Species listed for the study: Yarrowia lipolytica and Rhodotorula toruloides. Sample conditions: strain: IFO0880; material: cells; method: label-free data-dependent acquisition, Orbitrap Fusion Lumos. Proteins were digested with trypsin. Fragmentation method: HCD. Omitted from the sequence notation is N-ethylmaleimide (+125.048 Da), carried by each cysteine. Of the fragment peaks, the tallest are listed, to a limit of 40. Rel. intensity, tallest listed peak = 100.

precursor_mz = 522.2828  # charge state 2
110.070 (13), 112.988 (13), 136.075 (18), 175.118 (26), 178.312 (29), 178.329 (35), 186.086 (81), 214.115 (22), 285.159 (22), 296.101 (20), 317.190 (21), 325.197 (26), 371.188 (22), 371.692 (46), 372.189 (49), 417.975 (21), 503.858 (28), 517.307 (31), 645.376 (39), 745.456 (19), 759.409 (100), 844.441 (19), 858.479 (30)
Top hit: ANVNQSLAAR
Confidence in the match: very strong
Monoisotopic mass: 1042.5520 Da; Mass error: -0.9 ppm; Matched intensity: 54%; Bond coverage: 6 of 9; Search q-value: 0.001; Measured neutral mass: 1042.551 Da; Order not fixed by the main ion series: A1-N2, S6-L7
Fragment assignments:
110.070 (13) unassigned, 112.988 (13) unassigned, 136.075 (18) unassigned, 175.118 (26) y1, 178.312 (29) unassigned, 178.329 (35) unassigned, 186.086 (81) b2, 214.115 (22) unassigned, 285.159 (22) b3, 296.101 (20) unassigned, 317.190 (21) y3, 325.197 (26) unassigned, 371.188 (22) unassigned, 371.692 (46) y7-NH3++, 372.189 (49) unassigned, 417.975 (21) unassigned, 503.858 (28) unassigned, 517.307 (31) y5, 645.376 (39) y6, 745.456 (19) unassigned, 759.409 (100) y7, 844.441 (19) unassigned, 858.479 (30) y8